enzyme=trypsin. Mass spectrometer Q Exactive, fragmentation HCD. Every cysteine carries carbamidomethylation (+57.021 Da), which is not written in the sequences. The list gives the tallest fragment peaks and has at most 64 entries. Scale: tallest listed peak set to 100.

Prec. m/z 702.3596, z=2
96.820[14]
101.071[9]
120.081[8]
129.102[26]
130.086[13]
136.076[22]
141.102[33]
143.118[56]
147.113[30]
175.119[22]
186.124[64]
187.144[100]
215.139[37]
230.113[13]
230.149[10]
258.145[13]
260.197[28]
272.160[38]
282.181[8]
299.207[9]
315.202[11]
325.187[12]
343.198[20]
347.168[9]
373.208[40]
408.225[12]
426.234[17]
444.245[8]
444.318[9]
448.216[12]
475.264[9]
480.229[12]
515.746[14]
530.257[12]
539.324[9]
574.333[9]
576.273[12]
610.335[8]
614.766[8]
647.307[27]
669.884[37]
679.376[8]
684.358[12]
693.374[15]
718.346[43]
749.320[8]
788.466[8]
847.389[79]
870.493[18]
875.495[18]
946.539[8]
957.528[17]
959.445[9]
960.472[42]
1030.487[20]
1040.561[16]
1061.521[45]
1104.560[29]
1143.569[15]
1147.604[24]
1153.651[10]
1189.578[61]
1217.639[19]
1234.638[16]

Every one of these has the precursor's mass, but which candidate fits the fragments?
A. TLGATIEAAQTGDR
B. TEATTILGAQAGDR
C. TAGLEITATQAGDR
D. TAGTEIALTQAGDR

TLGATIEAAQTGDR, choice A. Looking at matched b and y ions, we get 14 for A, 2 for B, 7 for C and 4 for D.

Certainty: 0.99
Matched peaks:
187.144	a2
847.389	y8
1189.578	y12
1061.521	y10
718.346	y7
960.472	y9
272.160	b3
215.139	b2
647.307	y6
175.119	y1
343.198	b4
426.234	b5-18
230.113	int. QT
325.187	b4-18
448.216	y4
576.273	y5
315.202	a4
539.324	b6-18
101.071	immonium Q
347.168	y3
444.245	b5